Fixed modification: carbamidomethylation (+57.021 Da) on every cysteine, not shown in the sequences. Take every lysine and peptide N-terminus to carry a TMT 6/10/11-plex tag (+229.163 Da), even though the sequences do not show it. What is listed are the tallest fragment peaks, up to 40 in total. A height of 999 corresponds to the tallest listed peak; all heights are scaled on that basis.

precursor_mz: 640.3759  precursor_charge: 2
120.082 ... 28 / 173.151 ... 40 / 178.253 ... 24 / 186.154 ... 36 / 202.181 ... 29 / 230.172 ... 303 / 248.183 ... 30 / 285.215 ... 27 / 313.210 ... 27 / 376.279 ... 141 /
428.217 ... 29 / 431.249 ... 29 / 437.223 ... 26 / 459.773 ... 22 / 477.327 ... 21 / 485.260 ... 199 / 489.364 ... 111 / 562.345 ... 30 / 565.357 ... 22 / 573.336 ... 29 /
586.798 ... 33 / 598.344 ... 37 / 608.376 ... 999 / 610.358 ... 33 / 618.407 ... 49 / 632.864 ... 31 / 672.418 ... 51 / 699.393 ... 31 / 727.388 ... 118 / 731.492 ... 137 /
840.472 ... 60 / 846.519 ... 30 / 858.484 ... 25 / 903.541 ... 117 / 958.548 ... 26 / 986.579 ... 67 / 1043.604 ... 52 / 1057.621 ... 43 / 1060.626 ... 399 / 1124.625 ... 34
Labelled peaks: intact tag (230.172), y1 (376.279), b3-CH4SO (485.260), y2 (489.364), b4-CH4SO (598.344), precursor-CH4SO²⁺ (608.376), y3 (618.407), b5-CH4SO (727.388), y4 (731.492), b6-CH4SO (840.472), y5 (846.519), y6 (903.541)
Peptide matches:
* M[Oxidation]GDLELK (prob. 99%)
Chemical formula: C50[13C]8H100N10[15N]2O17S; Calculated mass: 1278.7259 Da; Backbone bonds with an ion: 6 of 6; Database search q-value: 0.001; From protein: Transcriptional regulator, AbrB family (Dhaf_0133, B8FZB9)

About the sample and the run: This one is from Desulfitobacterium hafniense DCB-2. Sample details: strain: DCB-2; material: cells; extract: OFF-Gel peptide fraction; fraction: 02. The sample was digested using trypsin. Instrument: Orbitrap Fusion Lumos; fragmentation: HCD.